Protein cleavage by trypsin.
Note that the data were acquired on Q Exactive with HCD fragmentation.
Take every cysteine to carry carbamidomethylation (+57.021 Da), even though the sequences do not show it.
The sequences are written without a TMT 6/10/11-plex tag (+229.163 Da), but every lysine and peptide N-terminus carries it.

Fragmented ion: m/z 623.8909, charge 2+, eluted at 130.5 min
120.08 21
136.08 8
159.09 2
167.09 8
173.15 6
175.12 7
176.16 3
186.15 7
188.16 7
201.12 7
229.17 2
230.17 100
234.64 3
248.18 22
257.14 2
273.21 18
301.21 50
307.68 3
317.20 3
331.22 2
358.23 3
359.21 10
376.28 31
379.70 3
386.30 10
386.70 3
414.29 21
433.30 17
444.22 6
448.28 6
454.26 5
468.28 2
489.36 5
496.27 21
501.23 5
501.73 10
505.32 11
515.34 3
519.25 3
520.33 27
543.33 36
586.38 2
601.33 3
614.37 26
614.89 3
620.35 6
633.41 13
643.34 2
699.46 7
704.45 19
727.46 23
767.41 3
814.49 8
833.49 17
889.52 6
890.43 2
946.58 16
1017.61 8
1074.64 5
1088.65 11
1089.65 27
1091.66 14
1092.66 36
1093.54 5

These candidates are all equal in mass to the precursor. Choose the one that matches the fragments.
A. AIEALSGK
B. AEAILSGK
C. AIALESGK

Chosen: A (AIEALSGK).

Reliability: firm, 99%
Marked peaks:
- y_1, 376.28
- y_2, 433.30
- y_3, 520.33
- y_4, 633.41
- y_5, 704.45
- y_6, 833.49
- y_7, 946.58
- b_1, 301.21
- b_2, 414.29
- b_3, 543.33
- b_4, 614.37
- b_5, 727.46
- b_6, 814.49
- a_1, 273.21
- a_2, 386.30
- a_3, 515.34
- a_4, 586.38
- a_5, 699.46
- precursor-H2O²⁺, 614.89
- internal LS, 201.12
- cleaved tag, 230.17